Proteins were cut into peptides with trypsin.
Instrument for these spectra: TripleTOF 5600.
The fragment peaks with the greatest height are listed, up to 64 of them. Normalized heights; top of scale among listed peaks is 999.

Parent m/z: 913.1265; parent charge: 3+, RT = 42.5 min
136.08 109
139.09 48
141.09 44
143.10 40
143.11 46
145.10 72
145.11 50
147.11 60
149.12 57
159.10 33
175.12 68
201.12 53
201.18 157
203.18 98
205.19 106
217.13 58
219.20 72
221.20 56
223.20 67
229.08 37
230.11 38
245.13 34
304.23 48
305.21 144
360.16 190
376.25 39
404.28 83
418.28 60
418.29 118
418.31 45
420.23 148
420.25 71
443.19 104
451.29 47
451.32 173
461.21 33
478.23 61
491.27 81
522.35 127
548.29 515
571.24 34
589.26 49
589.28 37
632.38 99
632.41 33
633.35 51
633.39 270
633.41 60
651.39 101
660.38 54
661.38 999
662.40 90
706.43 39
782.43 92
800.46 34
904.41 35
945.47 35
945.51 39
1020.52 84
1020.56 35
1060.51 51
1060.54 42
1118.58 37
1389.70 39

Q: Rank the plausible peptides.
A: {"(itraq8)-DAGIPFDTQVTDIDYMEAK(itraq8)": "secure"}

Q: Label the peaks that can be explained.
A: y1 (451.32), y2 (522.35), y3 (651.39), y4 (782.43), y5 (945.51), b1 (420.23), b2 (491.27), b3 (548.29), b4 (661.38), b7 (1020.52), y3-H2O (633.39), internal-VT (201.12), internal-TQ (230.11), internal-PFDTQ (589.26), immonium Y (136.08), tag ion (305.21)

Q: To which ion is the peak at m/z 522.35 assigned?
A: It is y2 at m/z 522.35: the last 2 residues (AK), charge 1+.

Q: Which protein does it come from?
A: P-type domain-containing protein (SI, A0ABI7WVT0), residues 379 to 397.

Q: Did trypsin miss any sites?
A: Missed cleavages: none.

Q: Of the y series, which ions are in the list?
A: y1, y2, y3, y4 and y5.